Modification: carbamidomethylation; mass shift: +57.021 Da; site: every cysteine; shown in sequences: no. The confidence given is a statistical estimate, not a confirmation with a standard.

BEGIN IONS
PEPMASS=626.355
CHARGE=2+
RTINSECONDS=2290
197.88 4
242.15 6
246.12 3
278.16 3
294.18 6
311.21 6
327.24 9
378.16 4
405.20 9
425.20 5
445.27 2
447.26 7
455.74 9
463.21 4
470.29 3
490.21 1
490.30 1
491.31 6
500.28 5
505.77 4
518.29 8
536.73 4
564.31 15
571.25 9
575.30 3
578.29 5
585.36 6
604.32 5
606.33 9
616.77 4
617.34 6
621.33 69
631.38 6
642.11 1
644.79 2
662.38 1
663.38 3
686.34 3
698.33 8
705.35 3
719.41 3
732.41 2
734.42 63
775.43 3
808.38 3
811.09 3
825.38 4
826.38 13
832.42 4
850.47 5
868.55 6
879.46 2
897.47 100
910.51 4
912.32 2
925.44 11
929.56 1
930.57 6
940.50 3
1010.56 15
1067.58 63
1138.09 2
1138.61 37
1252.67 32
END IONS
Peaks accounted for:
m/z 564.31: y4
m/z 621.33: y5 +G
m/z 734.42: y6 +L
m/z 897.47: y7 +Y
m/z 1010.56: y8 +L
m/z 1067.58: y9 +G
m/z 1138.61: y10 +A
m/z 242.15: b3 +IAG
m/z 518.29: b5 +LY
m/z 631.38: b6 +L
m/z 879.46: y7-H2O
m/z 500.28: b5-H2O
m/z 490.30: a5
m/z 617.34: parent-H2O²⁺
m/z 447.26: GLYL internal
m/z 463.21: YLGE internal
Shortlist: {"IAGLYLGEIFR": "very strong"}
Modified residues: none
Theoretical neutral mass: 1250.7023 Da
Matched intensity: 62%
Organism: Periconia digitata
Observed mass: 1250.695 Da
Peptide ends: one end was not made by the enzyme

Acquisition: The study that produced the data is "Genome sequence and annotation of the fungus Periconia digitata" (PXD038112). The analysed material came from Periconia digitata. Experimental condition: strain: Y3 (CNCM I-4278); material: mycelium. Cleavage enzyme: trypsin. The measurements were made on timsTOF Pro.